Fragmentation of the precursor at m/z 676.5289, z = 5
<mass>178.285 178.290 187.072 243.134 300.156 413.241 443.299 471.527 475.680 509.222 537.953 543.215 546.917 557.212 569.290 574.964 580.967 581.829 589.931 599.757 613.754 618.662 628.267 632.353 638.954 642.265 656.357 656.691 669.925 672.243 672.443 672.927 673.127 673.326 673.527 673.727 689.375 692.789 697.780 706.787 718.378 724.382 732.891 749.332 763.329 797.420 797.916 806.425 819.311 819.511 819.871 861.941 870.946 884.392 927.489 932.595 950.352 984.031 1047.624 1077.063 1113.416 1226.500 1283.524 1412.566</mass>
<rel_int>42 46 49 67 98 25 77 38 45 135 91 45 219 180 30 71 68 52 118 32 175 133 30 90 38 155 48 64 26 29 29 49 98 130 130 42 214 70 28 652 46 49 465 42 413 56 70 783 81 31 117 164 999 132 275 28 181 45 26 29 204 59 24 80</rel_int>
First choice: C[+57.0215]SDHTAFMYLGELIEFSNTDDLFTKPAKK
Conf.: high, 99%
Other possibilities: none
PTMs: carbamidomethylation on C1 | Chemical formula: C151H228N36O48S2 | Theoretical neutral mass: 3377.5948 Da | Error: +3.9 ppm | Residues whose order the peaks leave open: C1-A6, T24-K25, P26-K29
Fragment matches: 443.299 y4, 672.443 y6, 819.511 y7, 932.595 y8, 1047.624 y9, 581.829 y10^2, 632.353 y11^2, 689.375 y12^2, 732.891 y13^2, 806.425 y14^2, 537.953 y14^3, 870.946 y15^2, 580.967 y15^3, 927.489 y16^2, 618.662 y16^3, 984.031 y17^2, 656.357 y17^3, 1077.063 y19^2, 718.378 y19^3, 672.243 b6, 819.311 b7, 950.352 b8, 475.680 b8^2, 1113.416 b9, 557.212 b9^2, 1226.500 b10, 613.754 b10^2, 1283.524 b11, 642.265 b11^2, 1412.566 b12, 706.787 b12^2, 763.329 b13^2, 819.871 b14^2, 884.392 b15^2, 724.382 y13-NH3^2, 797.420 y14-H2O^2, 797.916 y14-NH3^2, 861.941 y15-H2O^2, 697.780 b12-H2O^2, 672.927 prec-H2O^5, 673.127 prec-NH3^5, 187.072 GE internal, 243.134 EL internal, 300.156 LGE internal, 413.241 LGEL internal, 656.691 y17^3 M+1, 673.326 prec-NH3^5 M+1, 673.527 prec-NH3^5 M+2, 673.727 prec-NH3^5 M+3

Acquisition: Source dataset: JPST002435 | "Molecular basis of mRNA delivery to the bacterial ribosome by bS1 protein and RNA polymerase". The analysed material came from Escherichia coli. The sample: fraction: peptide SEC fraction 6. The digest was prepared with trypsin. The measurements used Orbitrap Fusion Lumos as the mass spectrometer and HCD for fragmentation.